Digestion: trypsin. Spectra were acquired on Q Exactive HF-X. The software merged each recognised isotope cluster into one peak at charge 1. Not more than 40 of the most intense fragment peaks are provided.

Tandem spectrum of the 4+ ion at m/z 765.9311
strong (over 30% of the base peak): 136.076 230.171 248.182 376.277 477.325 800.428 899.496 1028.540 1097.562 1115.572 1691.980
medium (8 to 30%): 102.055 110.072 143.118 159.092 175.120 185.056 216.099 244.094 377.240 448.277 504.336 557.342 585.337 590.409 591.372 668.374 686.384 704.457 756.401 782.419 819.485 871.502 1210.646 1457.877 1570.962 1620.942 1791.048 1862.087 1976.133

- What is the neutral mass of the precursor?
  3059.695 Da, from (m/z − 1.00728) × 4.

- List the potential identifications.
  [+229.1629]-FTILDSQGK[+229.1629]TAAVANSMNYLTK[+229.1629]
Posterior probability: 99%
Lower-ranked matches: none

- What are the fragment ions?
  376.277 -> y1, 477.325 -> y2, 590.409 -> y3, 377.240 -> b1, 591.372 -> b3, 704.457 -> b4, 819.485 -> b5, 1620.942 -> b11, 1691.980 -> b12, 1791.048 -> b13, 1862.087 -> b14, 1976.133 -> b15, 136.076 -> imm(Y), 230.171 -> intact tag

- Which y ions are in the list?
  y1, y2 and y3.

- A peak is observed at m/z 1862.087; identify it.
  m/z 1862.087 is due to b14, that is, the first 14 residues (FTILDSQGKTAAVA), charge 1+.

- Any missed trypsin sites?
  Total missed: 1 (after K9).

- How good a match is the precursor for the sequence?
  Using the theoretical m/z of 765.9306, one obtains an error of +0.6 ppm.